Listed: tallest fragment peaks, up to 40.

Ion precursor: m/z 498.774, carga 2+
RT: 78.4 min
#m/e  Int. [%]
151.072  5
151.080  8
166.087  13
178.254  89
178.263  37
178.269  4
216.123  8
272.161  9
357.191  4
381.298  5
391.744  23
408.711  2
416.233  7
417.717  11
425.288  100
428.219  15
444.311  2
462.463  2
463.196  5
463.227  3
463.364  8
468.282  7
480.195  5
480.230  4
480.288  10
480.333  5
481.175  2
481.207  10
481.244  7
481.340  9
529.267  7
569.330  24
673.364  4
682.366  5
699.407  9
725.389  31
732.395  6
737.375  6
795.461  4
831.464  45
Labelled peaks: [(166.087, "y1"), (428.219, "y3"), (529.267, "y4"), (725.389, "y6"), (272.161, "b3"), (468.282, "b5"), (569.330, "b6"), (732.395, "b7"), (831.464, "b8")]
Peptide call: SAIPVTYVF (confidence 99%)
Mods: none; Matched intensity: 28%; Bond coverage: 5 of 8; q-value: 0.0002; Taxon: Homo sapiens; Order not fixed by the main ion series: S1-I3, P4-V5

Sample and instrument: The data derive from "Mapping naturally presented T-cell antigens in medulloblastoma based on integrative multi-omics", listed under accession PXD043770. Taxonomy: Homo sapiens. Sample conditions: material: brain tumor tissue; clinical group: medulloblastoma; extract: HLA class I immunoprecipitation (W6/32). Prep note: protease digestion skipped. Setup: Orbitrap Fusion Lumos, CID.